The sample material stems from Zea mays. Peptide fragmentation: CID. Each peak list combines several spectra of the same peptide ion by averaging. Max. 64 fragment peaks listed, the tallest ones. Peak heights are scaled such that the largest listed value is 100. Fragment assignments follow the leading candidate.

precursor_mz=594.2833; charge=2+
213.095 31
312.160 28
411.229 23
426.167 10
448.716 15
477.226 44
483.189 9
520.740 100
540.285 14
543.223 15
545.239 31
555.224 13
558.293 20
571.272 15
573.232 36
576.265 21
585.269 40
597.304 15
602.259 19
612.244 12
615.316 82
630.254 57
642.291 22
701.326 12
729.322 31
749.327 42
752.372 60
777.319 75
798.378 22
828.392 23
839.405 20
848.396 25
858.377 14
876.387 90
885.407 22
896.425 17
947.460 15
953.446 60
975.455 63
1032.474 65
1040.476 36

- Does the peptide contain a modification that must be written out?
  No reportable modification.

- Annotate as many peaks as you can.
  213.095,y2+
312.160,y3+
411.229,y4+
558.293,y5+
615.316,y6+
752.372,y7+
839.405,y8+
896.425,y9+
448.716,y9++
953.446,y10+
477.226,y10++
1040.476,y11+
520.740,y11++
573.232,b6+
630.254,b7+
777.319,b8+
876.387,b9+
975.455,b10+
1032.474,b11+
555.224,b6-H2O+
612.244,b7-H2O+
858.377,b9-H2O+
545.239,a6+
602.259,a7+
749.327,a8+
848.396,a9+
947.460,a10+
585.269,precursor-H2O++

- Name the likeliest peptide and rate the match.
  FSGGSHGFVVGH [0.99]